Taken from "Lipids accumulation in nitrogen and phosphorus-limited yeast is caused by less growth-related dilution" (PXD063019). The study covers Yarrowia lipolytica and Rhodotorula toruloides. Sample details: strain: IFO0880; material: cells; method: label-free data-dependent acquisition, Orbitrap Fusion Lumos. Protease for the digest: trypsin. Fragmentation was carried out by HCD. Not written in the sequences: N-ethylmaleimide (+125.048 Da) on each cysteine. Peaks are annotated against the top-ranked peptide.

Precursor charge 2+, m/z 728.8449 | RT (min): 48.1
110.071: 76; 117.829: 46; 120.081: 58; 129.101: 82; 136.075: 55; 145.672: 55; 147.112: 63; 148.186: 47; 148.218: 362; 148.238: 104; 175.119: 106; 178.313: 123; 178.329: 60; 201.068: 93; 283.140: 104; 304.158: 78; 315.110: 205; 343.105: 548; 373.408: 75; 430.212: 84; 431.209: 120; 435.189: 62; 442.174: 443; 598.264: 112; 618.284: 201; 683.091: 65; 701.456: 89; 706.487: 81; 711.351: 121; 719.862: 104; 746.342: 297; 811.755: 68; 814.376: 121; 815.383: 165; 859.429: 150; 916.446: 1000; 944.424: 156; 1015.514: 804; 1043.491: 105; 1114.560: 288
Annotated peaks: 175.119 [y1], 304.158 [y2], 618.284 [y5], 746.342 [y6], 859.429 [y7], 430.212 [y7^2], 916.446 [y8], 1015.514 [y9], 343.105 [b2], 442.174 [b3], 598.264 [b5], 711.351 [b6], 315.110 [a2]
Possible peptides: {"NCVVGIQANEER": "99%"}
Modifications: only the fixed ones
Elemental formula: C59H97N19O22S
Precursor mass error: -1.6 ppm
Intensity explained: 59%
Bond coverage: 8 of 11
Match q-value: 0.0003
Neutral mass: 1455.675 Da